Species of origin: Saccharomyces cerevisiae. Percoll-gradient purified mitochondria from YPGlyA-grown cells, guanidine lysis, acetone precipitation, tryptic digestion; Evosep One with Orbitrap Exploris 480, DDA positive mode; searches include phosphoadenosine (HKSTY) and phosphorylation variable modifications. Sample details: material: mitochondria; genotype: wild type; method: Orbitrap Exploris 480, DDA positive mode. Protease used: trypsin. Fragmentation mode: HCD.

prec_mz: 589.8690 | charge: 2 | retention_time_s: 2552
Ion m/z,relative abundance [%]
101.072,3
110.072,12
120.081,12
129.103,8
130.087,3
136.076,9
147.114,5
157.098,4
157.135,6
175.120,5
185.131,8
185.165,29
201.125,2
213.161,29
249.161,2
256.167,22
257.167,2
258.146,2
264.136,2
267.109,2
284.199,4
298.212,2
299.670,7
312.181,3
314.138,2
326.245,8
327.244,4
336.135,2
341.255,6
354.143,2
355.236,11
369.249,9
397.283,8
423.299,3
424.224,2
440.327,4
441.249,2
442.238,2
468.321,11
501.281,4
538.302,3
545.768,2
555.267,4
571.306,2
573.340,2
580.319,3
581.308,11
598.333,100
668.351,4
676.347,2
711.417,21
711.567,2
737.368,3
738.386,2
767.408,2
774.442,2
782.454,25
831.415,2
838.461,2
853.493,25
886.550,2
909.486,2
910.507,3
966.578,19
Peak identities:
Imm-Q 101.07
int. LA-CO 157.14
y1 175.12
int. LA 185.13
a2 185.17
b2 213.16
int. LAA 256.17
int. VLA 284.20
y5^2+ 299.67
b3 326.25
int. VLAA 355.24
int. LAAI 369.25
b4 397.28
int. PPTQ 424.22
a5 440.33
b5 468.32
y4 501.28
y5-H2O 580.32
y5-NH3 581.31
y5 598.33
y6 711.42
y7 782.45
y8 853.49
y9 966.58
Candidates:
#1 LVLAAIPPTQR: confident
PTMs: none | Intensity explained: 74% | Order taken from the database: L1-V2, P8-Q10